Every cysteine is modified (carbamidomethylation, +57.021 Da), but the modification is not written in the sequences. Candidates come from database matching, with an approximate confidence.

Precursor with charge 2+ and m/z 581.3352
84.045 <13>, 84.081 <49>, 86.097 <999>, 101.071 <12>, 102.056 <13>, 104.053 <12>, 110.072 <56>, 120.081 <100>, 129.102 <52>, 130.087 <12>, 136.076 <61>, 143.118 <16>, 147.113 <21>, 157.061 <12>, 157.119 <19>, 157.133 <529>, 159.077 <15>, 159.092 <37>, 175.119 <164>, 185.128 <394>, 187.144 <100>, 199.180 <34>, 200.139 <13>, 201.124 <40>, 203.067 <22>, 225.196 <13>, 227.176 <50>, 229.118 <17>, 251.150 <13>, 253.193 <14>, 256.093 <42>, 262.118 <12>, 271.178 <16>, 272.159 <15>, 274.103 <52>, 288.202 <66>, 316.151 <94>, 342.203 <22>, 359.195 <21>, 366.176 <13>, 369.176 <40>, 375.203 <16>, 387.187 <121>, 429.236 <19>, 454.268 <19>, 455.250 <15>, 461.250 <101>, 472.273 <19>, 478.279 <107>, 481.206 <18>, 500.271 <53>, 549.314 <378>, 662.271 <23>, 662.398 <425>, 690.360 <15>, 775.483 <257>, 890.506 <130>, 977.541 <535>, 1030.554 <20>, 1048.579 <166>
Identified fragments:
* 175.119 = y1 +R
* 288.202 = y2 +I
* 478.279 = y3 +W[Trp->Kynurenin]
* 549.314 = y4 +A
* 662.398 = y5 +L
* 775.483 = y6 +L
* 890.506 = y7 +D
* 977.541 = y8 +S
* 1048.579 = y9 +A
* 185.128 = b2 +LA
* 272.159 = b3 +S
* 387.187 = b4 +D
* 500.271 = b5 +L
* 271.178 = y2-NH3
* 461.250 = y3-NH3
* 369.176 = b4-H2O
* 157.133 = a2
* 359.195 = a4
* 472.273 = a5
* 159.077 = int. AS
* 199.180 = int. LL-CO
* 201.124 = int. DL-CO
* 203.067 = int. SD
* 227.176 = int. LL
* 229.118 = int. DL
* 256.093 = int. ASD-H2O
* 262.118 = int. AW[Trp->Kynurenin]
* 274.103 = int. ASD
* 316.151 = int. SDL
* 342.203 = int. DLL
* 375.203 = int. LAW[Trp->Kynurenin]
* 429.236 = int. SDLL
* 86.097 = imm. L/I
* 159.092 = imm. W
Rank 1: LASDLLAW[Trp->Kynurenin]IR
How sure: fairly confident, 90%
Elemental formula: C53H88N14O15
Theoretical neutral mass: 1160.6554 Da
Cleavages seen: 9 of 9
Neutral mass: 1160.656 Da
Order not fixed by the main ion series: none

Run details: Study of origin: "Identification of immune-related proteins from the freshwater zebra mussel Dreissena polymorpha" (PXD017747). The sample was taken from Dreissena polymorpha. Peptides were produced with trypsin as the protease. Instrument of acquisition: Q Exactive HF.